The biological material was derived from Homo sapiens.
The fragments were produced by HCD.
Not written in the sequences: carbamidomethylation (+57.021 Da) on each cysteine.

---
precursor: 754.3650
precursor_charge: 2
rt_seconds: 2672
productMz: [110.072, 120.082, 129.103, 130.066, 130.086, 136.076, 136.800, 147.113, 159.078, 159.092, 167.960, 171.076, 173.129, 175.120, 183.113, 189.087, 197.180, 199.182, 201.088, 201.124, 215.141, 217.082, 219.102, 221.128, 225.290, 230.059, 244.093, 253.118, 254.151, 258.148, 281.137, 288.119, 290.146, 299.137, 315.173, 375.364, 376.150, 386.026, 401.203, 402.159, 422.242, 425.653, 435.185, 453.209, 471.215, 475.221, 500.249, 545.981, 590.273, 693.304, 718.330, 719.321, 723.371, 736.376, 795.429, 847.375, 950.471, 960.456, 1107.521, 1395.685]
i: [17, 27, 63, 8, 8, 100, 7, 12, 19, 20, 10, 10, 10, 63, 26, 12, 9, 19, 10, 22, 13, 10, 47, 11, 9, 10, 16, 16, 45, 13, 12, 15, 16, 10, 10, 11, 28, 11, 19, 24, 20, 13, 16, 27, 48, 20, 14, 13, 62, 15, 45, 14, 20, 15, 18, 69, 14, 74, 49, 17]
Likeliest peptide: LSAEFLEQHYDR, 99%
Calculated mass: 1506.7103 Da | Precursor error: +3.4 ppm | Matched intensity: 51% | From protein: Calcium-binding protein 39 (CAB39, Q9Y376) | Neutral mass: 1506.715 Da
Annotation: {"175.120": "y_1", "290.146": "y_2", "453.209": "y_3", "590.273": "y_4", "718.330": "y_5", "847.375": "y_6", "960.456": "y_7", "1107.521": "y_8", "201.124": "b_2", "401.203": "b_4", "183.113": "b_2-H2O", "254.151": "b_3-H2O", "173.129": "a_2", "159.078": "int SA", "201.088": "int AE", "288.119": "int SAE", "110.072": "Imm-H", "120.082": "Imm-F", "136.076": "Imm-Y"}